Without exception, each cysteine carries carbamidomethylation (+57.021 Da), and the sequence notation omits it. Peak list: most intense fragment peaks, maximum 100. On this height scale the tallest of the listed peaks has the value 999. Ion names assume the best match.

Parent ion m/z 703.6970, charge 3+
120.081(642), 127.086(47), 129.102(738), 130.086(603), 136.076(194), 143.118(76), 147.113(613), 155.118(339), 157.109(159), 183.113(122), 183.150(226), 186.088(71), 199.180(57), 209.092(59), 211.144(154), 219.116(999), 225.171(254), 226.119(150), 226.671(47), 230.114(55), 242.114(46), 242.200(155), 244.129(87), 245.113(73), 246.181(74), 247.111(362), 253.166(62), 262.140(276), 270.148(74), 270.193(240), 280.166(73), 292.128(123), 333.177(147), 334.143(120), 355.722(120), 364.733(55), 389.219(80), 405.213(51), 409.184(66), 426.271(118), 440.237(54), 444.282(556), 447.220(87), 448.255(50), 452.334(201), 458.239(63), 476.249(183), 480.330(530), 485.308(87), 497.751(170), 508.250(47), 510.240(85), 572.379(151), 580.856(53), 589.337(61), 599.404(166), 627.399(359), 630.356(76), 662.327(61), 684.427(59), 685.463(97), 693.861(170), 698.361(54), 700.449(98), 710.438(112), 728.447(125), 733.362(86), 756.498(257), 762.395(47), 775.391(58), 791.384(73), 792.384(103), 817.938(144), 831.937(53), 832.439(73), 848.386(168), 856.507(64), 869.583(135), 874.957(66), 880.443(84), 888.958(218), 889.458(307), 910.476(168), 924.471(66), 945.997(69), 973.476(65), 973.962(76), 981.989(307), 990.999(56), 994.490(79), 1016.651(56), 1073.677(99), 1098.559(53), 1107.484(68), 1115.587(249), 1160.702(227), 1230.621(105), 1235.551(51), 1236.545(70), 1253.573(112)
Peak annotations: [(147.113, "y(1)"), (262.140, "y(2)"), (333.177, "y(3)"), (447.220, "y(4)"), (440.237, "y(7)^2+"), (994.490, "y(8)"), (497.751, "y(8)^2+"), (1253.573, "y(11)"), (270.193, "b(2)"), (480.330, "b(4)"), (627.399, "b(5)"), (728.447, "b(6)"), (856.507, "b(7)"), (1115.587, "b(10)"), (1230.621, "b(11)"), (693.861, "b(12)^2+"), (775.391, "b(13)^2+"), (831.937, "b(14)^2+"), (888.958, "b(15)^2+"), (924.471, "b(16)^2+"), (981.989, "b(17)^2+"), (129.102, "y(1)-18"), (130.086, "y(1)-17"), (244.129, "y(2)-18"), (245.113, "y(2)-17"), (1236.545, "y(11)-17"), (253.166, "b(2)-17"), (127.086, "b(2)-17^2+"), (710.438, "b(6)-18"), (355.722, "b(6)-18^2+"), (1098.559, "b(10)-17"), (880.443, "b(15)-17^2+"), (973.476, "b(17)-17^2+"), (242.200, "a(2)"), (452.334, "a(4)"), (599.404, "a(5)"), (700.449, "a(6)"), (183.150, "internal-IP-28"), (186.088, "internal-NA"), (211.144, "internal-IP"), (230.114, "internal-TQ"), (120.081, "imm F"), (136.076, "imm Y"), (832.439, "b(14)^2+ M+1"), (889.458, "b(15)^2+ M+1")]
Proposed sequence: RIPIFTQSGDDRYLNADK
Probability correct: 0.99
Modified residues: none | Formula: C92H145N27O30 | Precursor error: +1.9 ppm | Share of listed intensity explained: 54% | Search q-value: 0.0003 | Precursor neutral mass: 2108.069 Da | Order not fixed by the main ion series: R1-I2, P3-I4, S8-D10
Looks chimeric with: M[Oxidation]VSGFIALKPTVK (2+, m/z 703.91): y(2) 246.181, b(2) 247.111, b(3) 334.143, y(4) 444.282, y(5) 572.379, y(6) 685.463, y(7) 756.498, y(8) 869.583, y(9) 1016.651, y(10) 1073.677, y(11) 1160.702

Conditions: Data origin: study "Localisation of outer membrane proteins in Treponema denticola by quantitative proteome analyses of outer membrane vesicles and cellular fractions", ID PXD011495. The sample is from Treponema denticola ATCC 35405. Sample details: strain: ATCC 35405. Enzyme used for proteolysis: trypsin. Acquisition: HCD on Q Exactive.